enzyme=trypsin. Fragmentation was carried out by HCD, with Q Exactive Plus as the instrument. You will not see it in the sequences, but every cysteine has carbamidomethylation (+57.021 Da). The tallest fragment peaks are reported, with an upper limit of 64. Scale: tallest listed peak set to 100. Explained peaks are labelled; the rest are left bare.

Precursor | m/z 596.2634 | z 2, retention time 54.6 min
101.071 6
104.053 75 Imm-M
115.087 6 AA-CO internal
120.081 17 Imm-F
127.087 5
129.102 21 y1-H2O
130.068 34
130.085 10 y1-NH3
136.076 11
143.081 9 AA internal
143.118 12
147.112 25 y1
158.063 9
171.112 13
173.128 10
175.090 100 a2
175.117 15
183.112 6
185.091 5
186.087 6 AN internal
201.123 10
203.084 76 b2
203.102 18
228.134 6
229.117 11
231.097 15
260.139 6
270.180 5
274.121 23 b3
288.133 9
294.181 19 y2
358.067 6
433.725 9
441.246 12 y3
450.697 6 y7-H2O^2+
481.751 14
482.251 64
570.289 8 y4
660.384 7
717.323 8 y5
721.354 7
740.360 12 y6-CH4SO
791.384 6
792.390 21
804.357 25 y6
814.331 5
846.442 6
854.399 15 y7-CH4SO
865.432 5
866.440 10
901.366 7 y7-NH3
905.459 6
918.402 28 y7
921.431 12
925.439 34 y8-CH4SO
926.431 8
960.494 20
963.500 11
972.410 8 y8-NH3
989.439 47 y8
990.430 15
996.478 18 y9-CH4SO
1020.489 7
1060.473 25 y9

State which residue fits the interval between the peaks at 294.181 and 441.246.
The observed gap, 147.065, agrees with the residue mass of phenylalanine (F), 147.068.

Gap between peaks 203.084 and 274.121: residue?
Here the gap is 71.037, a match for alanine (A) with its residue mass of 71.037.

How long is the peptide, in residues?
Number of residues: 10.

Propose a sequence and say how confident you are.
MAANSM[+15.9949]EFFK - high

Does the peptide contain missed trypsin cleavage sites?
The peptide contains none.

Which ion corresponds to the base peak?
The peak at m/z 175.090 belongs to a2, i.e. the first 2 residues (MA), charge 1+, minus CO.